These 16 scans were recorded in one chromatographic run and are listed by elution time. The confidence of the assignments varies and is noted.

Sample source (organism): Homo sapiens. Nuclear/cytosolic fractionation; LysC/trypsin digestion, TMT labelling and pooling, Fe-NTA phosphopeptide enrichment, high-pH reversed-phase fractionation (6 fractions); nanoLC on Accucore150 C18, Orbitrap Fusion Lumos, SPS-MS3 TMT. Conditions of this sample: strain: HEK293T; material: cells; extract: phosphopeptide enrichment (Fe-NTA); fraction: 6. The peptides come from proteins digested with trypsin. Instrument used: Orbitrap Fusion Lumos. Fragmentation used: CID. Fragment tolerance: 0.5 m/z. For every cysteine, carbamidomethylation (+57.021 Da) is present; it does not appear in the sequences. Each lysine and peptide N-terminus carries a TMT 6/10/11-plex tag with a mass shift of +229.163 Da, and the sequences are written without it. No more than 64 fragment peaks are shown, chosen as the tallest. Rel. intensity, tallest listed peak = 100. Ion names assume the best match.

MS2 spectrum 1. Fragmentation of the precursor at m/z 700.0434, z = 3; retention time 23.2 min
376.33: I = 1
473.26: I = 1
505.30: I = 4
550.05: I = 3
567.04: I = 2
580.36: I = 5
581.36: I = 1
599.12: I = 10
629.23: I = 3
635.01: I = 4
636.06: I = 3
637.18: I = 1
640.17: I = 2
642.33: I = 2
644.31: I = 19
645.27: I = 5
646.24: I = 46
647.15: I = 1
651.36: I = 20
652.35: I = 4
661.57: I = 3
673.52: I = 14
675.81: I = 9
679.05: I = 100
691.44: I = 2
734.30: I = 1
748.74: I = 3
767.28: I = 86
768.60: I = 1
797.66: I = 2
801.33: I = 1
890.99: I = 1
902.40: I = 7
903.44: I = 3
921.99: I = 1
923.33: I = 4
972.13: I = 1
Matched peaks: -
Rank 1: no confident match

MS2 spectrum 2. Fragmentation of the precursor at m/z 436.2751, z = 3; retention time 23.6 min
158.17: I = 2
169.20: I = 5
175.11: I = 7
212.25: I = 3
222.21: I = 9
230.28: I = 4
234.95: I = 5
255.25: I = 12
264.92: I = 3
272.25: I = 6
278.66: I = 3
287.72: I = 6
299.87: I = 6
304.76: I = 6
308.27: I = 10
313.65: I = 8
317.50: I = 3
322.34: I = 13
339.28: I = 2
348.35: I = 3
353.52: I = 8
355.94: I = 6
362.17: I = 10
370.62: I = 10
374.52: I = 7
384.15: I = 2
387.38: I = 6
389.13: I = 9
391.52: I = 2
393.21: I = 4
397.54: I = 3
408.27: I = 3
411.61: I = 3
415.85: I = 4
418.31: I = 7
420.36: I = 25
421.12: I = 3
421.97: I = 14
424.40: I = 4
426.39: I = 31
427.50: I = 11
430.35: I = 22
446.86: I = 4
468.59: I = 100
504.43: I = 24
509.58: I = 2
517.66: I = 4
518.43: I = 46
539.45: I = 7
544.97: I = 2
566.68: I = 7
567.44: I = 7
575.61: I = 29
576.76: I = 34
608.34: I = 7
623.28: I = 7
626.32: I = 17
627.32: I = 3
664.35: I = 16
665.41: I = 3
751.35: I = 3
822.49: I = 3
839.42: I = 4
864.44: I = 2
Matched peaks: 175.11 = y1, 222.21 = b2++, 255.25 = y2-NH3, 272.25 = y2, 322.34 = b4++, 362.17 = b5-H2O++ or b5-NH3++, 370.62 = b5++, 420.36 = b6++, 426.39 = b2-NH3, 427.50 = b2-NH3 M+1, 430.35 = precursor-H2O+++, 468.59 = y4 or b7++, 518.43 = b8++, 626.32 = b4-NH3, 627.32 = b4-NH3 M+1, 664.35 = y6, 665.41 = y6 M+1, 751.35 = y7, 839.42 = b6, 864.44 = y8
Rank 1: GRLSPVPVPR
Probability correct: 0.98
Error: -3.8 ppm; Species: Homo sapiens

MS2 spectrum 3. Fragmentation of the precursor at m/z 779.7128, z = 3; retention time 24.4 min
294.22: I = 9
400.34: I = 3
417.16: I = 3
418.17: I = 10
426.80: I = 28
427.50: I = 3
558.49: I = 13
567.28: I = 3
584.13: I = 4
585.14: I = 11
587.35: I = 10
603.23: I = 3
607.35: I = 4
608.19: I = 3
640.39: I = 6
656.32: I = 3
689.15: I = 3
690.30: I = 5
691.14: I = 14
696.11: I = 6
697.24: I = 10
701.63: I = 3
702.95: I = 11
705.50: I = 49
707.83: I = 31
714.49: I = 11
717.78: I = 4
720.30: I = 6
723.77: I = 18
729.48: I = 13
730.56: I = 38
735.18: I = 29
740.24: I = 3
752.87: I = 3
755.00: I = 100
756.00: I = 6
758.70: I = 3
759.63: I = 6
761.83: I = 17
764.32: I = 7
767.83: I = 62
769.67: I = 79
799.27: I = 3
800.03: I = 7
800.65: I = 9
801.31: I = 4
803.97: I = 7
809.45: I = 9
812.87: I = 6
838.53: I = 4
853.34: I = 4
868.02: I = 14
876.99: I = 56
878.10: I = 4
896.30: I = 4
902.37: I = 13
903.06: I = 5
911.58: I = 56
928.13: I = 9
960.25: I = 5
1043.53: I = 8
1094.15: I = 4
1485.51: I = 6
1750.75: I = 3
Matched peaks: -
Rank 1: none found

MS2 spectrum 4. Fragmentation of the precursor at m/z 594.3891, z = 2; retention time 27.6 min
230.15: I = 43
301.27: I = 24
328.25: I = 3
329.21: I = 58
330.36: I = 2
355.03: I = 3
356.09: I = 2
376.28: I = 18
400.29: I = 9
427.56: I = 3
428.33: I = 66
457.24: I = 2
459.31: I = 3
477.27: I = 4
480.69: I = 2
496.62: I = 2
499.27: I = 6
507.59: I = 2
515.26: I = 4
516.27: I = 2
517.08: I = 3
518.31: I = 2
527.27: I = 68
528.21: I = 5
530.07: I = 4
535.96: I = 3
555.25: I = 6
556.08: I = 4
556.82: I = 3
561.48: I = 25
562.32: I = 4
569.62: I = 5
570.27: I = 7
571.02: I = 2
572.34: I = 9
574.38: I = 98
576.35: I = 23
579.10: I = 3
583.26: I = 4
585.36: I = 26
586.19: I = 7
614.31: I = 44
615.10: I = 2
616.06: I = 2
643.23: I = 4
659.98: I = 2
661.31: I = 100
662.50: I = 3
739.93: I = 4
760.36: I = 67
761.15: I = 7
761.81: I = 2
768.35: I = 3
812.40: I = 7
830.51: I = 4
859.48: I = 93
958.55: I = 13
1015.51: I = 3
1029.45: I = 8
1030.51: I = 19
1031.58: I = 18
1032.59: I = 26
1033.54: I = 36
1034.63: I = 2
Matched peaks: 301.27 = a1, 329.21 = b1, 376.28 = y1, 400.29 = a2, 428.33 = b2, 459.31 = y2-H2O, 477.27 = y2, 499.27 = a3, 527.27 = b3, 528.21 = b3 M+1, 574.38 = y3, 585.36 = precursor-H2O++, 614.31 = b4, 661.31 = y4, 662.50 = y4 M+1, 760.36 = y5, 812.40 = b6, 859.48 = y6
Rank 1: VVVSPTK
Probability correct: 0.98
Error: -4.6 ppm; Species: Homo sapiens

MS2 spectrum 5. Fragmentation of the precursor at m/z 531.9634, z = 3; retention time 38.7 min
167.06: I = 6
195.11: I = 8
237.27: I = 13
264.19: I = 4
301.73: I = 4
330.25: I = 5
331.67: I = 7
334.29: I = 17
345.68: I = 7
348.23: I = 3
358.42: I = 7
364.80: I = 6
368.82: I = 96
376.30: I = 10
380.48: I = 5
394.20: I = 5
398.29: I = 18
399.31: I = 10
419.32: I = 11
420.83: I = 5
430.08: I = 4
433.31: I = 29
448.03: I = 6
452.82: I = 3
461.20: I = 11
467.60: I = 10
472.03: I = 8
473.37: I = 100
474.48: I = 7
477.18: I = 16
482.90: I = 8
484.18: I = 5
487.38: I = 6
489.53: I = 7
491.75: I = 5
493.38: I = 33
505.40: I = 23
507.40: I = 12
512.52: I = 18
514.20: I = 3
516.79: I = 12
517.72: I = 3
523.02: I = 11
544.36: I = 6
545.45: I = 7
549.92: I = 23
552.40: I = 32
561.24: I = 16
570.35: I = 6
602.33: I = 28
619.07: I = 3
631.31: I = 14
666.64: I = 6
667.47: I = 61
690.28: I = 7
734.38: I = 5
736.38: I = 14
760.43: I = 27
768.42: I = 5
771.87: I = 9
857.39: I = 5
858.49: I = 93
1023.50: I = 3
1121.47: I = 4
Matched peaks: 237.27 = b3++, 301.73 = y3++, 368.82 = y7-H2O+++ or b5++, 376.30 = y1, 398.29 = y8+++, 448.03 = b7-H3PO4++, 473.37 = b3, 474.48 = b3 M+1, 487.38 = y2-H2O, 505.40 = y2, 512.52 = y7-H3PO4++, 545.45 = b8++, 552.40 = b4-H2O or y7-H2O++, 561.24 = y7++ or b9-H3PO4++, 570.35 = b4, 602.33 = y3
Rank 1: TAAPS(+79.97)VRPEK
Probability correct: 0.60

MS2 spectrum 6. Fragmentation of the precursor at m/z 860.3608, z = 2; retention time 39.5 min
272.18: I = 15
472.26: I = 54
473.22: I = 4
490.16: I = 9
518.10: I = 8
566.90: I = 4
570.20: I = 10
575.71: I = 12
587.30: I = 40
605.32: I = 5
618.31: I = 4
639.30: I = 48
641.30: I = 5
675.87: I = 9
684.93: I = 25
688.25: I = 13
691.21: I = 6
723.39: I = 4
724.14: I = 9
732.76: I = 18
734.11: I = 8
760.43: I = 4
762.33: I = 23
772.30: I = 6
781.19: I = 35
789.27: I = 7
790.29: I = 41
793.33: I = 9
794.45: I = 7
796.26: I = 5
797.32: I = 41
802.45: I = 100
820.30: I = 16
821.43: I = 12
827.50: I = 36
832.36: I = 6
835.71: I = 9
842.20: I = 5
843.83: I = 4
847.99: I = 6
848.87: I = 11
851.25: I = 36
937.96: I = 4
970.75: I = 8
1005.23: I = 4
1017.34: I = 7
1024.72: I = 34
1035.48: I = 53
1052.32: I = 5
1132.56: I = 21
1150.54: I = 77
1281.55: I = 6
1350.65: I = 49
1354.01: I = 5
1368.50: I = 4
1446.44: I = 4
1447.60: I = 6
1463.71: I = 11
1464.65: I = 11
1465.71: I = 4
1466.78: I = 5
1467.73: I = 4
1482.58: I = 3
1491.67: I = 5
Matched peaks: -
Rank 1: not identified

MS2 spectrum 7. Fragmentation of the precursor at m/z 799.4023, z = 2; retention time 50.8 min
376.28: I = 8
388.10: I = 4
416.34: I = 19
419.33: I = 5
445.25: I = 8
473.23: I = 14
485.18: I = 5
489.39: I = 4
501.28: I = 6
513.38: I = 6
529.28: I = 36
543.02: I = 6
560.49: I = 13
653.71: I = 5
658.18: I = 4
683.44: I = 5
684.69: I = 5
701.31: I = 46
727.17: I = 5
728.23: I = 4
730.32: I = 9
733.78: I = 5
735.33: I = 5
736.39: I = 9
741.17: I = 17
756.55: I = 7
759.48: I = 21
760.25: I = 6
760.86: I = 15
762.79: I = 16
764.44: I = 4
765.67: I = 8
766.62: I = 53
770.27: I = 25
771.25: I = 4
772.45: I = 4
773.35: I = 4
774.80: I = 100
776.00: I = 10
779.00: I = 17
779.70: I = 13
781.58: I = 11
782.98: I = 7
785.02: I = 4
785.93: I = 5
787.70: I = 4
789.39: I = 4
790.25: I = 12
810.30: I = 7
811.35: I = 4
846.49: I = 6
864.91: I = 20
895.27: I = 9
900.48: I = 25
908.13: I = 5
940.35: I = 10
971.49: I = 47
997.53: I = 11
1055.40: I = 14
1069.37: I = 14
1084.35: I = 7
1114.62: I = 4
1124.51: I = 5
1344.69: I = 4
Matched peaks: 376.28 = y1, 388.10 = a1, 416.34 = b1, 445.25 = y2-H3PO4, 501.28 = a2, 529.28 = b2, 658.18 = y3, 683.44 = b4, 736.39 = b5-H2O, 790.25 = precursor-H2O++, 940.35 = b7, 971.49 = y8-H3PO4, 1055.40 = b8, 1069.37 = y8, 1084.35 = y9-H3PO4, 1124.51 = b9-H3PO4
Rank 1: WIPGAADDS(+79.97)K
Probability correct: 0.95
Error: -3.4 ppm; Species: Homo sapiens

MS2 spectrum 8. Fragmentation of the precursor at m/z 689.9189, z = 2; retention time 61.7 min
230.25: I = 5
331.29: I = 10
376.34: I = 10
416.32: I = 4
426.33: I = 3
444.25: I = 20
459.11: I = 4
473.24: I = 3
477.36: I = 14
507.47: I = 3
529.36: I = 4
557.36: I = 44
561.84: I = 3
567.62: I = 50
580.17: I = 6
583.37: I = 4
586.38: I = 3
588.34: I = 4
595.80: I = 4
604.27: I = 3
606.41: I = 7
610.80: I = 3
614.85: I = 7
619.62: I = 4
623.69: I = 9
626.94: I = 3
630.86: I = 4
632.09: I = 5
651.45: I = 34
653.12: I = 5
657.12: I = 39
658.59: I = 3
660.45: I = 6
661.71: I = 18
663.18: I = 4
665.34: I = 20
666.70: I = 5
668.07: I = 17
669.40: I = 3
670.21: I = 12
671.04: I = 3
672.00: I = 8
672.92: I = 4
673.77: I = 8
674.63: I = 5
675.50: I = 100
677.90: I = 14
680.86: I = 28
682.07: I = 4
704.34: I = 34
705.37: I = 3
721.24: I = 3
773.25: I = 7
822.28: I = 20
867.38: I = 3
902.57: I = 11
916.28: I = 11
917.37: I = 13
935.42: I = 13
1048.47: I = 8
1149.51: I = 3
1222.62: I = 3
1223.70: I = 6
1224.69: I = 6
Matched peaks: 331.29 = b1, 376.34 = y1, 416.32 = a2, 426.33 = b2-H2O, 444.25 = b2, 529.36 = a3, 557.36 = b3, 675.50 = y4, 680.86 = precursor-H2O++, 704.34 = b4, 705.37 = b4 M+1, 822.28 = y5, 917.37 = y6-H2O, 935.42 = y6, 1048.47 = y7
Rank 1: TLLM(+15.99)DALK
Probability correct: 0.35

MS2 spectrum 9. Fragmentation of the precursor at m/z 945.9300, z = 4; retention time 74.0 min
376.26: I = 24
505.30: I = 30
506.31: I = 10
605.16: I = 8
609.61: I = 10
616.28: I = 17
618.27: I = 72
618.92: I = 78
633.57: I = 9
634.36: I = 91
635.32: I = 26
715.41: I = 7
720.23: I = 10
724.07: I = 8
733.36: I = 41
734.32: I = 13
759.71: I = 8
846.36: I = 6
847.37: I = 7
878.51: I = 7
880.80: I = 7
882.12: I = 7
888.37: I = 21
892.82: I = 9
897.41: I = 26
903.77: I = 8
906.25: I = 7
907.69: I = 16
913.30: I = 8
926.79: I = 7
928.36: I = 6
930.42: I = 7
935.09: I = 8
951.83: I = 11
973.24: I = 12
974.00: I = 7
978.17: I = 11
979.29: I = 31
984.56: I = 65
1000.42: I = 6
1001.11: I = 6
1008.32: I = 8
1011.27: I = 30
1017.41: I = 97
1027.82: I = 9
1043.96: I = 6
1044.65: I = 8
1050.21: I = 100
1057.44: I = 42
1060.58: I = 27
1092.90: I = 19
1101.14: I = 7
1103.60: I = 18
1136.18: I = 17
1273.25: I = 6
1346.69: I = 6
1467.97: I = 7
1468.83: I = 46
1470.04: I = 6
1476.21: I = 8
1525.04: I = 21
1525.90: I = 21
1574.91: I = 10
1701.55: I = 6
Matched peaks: -
Rank 1: none found

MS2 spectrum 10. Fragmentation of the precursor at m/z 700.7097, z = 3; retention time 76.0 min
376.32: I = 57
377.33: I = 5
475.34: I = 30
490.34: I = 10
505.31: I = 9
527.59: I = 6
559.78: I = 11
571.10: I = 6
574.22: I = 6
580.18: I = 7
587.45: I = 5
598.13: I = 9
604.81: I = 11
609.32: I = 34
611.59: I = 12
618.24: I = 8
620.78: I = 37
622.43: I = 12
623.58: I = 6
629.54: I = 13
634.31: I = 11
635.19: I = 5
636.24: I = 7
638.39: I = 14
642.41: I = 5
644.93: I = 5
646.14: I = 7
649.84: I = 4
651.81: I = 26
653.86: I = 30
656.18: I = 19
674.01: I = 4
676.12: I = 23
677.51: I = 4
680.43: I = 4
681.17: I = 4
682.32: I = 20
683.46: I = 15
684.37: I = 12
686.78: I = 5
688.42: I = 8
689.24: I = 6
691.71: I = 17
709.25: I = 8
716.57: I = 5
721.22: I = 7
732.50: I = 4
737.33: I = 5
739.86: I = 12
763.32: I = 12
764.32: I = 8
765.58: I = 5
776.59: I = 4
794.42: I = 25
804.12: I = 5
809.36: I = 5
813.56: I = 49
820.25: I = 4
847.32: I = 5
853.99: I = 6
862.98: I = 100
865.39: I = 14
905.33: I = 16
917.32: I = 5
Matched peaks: 376.32 = y1, 377.33 = y1 M+1, 475.34 = y2, 559.78 = b9-H2O++, 604.81 = b11-H3PO4++, 609.32 = b10-H2O++, 618.24 = b10++, 622.43 = y3, 623.58 = y3 M+1, 638.39 = y10++, 653.86 = b11++, 682.32 = b12++, 739.86 = b13++, 794.42 = y5, 813.56 = b14++, 862.98 = b15++, 865.39 = y6
Rank 1: QASLPVSGS(+79.97)VAGDFVK
Probability correct: 0.35
Next best: QASLPVS(+79.97)GSVAGDFVK (confidence 0.30); QAS(+79.97)LPVSGSVAGDFVK (confidence 0.25)
Species: Homo sapiens

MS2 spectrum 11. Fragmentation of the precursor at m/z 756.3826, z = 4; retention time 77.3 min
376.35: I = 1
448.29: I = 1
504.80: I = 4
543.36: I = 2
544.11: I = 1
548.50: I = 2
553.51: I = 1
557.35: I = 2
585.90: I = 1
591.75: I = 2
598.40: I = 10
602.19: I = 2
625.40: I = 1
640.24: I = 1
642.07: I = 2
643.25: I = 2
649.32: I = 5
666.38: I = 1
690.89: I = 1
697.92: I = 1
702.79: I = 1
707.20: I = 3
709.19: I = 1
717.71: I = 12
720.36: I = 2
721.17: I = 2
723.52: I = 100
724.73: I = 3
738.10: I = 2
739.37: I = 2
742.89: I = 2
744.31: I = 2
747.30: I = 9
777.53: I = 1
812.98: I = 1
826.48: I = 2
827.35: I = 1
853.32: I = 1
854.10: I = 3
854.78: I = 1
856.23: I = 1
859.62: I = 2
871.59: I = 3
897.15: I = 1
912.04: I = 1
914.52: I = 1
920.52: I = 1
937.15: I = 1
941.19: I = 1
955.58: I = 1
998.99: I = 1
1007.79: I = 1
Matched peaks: 557.35 = b9++, 598.40 = y10++
Rank 1: VAELALSLSS(+79.97)TSDDEPPSSVSHGAK
Probability correct: 0.30
Next best: VAELALSLSSTS(+79.97)DDEPPSSVSHGAK (confidence 0.20); VAELALS(+79.97)LSSTSDDEPPSSVSHGAK (confidence 0.15); VAELALSLSST(+79.97)SDDEPPSSVSHGAK (confidence 0.15)

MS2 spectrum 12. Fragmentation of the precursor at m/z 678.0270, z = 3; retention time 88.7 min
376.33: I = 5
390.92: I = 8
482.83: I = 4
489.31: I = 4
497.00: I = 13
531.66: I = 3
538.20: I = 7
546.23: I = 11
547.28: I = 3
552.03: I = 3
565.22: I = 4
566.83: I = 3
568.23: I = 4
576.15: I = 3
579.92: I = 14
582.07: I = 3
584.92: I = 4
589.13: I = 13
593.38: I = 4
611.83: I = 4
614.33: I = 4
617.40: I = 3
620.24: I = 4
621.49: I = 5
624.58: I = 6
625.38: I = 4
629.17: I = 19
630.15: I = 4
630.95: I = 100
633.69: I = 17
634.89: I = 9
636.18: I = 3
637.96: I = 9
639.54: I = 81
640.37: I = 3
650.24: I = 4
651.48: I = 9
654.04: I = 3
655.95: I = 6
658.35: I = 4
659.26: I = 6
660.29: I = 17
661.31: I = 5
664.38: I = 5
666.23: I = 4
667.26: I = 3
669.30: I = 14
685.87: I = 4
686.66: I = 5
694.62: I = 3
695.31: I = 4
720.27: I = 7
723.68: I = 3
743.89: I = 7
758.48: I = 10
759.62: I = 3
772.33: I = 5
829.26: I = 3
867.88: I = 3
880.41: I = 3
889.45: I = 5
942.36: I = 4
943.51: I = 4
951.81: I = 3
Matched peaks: -
Rank 1: not identified

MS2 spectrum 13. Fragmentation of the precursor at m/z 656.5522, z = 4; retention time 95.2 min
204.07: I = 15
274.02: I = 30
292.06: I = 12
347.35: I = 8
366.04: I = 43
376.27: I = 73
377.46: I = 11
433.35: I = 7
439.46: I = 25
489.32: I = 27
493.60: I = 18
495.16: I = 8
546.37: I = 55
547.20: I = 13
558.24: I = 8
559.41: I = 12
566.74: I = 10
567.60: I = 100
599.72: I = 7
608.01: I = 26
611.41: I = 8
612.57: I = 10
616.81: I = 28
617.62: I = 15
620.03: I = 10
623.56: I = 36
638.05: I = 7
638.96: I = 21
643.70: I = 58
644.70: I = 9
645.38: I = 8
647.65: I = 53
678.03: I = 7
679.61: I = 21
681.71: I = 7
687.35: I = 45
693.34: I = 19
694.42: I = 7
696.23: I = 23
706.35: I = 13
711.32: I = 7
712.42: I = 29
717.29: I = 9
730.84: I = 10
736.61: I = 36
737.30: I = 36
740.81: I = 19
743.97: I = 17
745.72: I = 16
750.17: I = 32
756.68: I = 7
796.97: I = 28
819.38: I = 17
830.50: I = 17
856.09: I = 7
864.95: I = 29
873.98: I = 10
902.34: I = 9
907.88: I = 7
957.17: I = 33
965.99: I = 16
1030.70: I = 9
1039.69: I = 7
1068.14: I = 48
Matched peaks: -
Rank 1: unknown

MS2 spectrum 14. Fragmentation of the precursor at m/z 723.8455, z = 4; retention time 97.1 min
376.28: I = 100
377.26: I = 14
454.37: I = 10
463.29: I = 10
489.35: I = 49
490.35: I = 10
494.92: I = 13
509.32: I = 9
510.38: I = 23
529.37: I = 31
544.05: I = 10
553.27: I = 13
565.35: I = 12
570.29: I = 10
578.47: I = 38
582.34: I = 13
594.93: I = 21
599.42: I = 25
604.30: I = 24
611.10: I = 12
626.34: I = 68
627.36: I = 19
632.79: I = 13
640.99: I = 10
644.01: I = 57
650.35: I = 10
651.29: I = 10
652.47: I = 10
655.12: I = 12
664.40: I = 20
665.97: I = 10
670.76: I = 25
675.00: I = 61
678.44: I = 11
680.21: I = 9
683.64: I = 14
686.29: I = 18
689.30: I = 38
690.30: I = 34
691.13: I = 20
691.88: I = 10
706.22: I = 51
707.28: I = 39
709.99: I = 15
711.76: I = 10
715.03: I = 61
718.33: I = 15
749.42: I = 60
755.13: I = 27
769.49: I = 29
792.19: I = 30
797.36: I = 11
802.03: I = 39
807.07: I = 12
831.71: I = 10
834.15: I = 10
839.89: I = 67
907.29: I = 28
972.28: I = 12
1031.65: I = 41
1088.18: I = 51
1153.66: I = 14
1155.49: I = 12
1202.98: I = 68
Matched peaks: 376.28 = y1, 377.26 = y1 M+1, 489.35 = y2, 490.35 = y2 M+1, 599.42 = y9++, 604.30 = y3, 640.99 = y10-H2O++ or y15+++, 650.35 = y10++, 718.33 = y4, 749.42 = b10++, 755.13 = y12++, 972.28 = b6, 1031.65 = b16++, 1088.18 = b17++, 1153.66 = b19-H3PO4++, 1155.49 = b8-H3PO4, 1202.98 = b19++
Rank 1: GYLT(+79.97)DLNS(+79.97)MIPTHGGDINDIK
Probability correct: 0.60
Next best: GY(+79.97)LT(+79.97)DLNSMIPTHGGDINDIK (confidence 0.20); GY(+79.97)LTDLNS(+79.97)MIPTHGGDINDIK (confidence 0.10)
Species: Homo sapiens

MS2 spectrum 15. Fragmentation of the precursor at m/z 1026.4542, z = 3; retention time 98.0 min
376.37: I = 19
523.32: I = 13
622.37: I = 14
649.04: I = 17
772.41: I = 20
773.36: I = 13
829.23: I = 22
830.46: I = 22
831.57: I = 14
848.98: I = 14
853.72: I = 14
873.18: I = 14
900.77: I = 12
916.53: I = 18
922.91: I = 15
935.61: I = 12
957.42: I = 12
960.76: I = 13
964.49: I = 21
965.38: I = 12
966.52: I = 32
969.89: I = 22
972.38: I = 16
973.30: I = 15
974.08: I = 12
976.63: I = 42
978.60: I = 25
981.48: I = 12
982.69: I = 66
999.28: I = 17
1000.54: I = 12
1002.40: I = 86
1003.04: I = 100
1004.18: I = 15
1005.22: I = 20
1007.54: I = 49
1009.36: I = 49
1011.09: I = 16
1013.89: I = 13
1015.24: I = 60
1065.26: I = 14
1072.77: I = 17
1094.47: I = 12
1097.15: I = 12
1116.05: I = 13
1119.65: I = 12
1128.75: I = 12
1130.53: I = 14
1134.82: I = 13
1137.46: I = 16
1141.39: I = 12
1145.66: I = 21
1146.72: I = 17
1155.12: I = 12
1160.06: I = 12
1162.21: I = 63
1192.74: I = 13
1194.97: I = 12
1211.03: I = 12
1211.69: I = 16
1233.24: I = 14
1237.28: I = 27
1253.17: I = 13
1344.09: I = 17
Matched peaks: -
Rank 1: unknown

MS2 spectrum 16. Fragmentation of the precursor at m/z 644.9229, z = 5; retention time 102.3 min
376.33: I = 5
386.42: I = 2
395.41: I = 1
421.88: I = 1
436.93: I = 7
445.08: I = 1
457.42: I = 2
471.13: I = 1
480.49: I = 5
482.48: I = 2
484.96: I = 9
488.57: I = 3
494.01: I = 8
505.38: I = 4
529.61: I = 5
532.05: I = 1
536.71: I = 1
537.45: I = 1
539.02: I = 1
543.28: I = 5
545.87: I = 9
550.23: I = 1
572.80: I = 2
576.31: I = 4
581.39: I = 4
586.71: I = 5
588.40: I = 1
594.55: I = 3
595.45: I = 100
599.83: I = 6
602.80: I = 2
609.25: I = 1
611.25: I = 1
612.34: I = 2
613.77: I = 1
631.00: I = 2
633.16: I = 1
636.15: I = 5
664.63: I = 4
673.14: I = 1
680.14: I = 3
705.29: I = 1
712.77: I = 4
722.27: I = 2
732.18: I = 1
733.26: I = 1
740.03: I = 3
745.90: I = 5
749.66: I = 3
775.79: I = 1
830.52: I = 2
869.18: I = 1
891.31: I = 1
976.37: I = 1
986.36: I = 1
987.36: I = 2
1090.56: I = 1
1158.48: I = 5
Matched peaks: 436.93 = y6++, 484.96 = y7-H2O++ or b8-H2O++, 505.38 = y2, 576.31 = y3, 664.63 = y10++
Rank 1: SSGTAS(+79.97)SVAFT(+79.97)PLQGLEIVNPQAAEK
Probability correct: 0.25
Next best: SSGTASS(+79.97)VAFT(+79.97)PLQGLEIVNPQAAEK (confidence 0.20); S(+79.97)SGTASSVAFT(+79.97)PLQGLEIVNPQAAEK (confidence 0.15); SS(+79.97)GTASSVAFT(+79.97)PLQGLEIVNPQAAEK (confidence 0.15)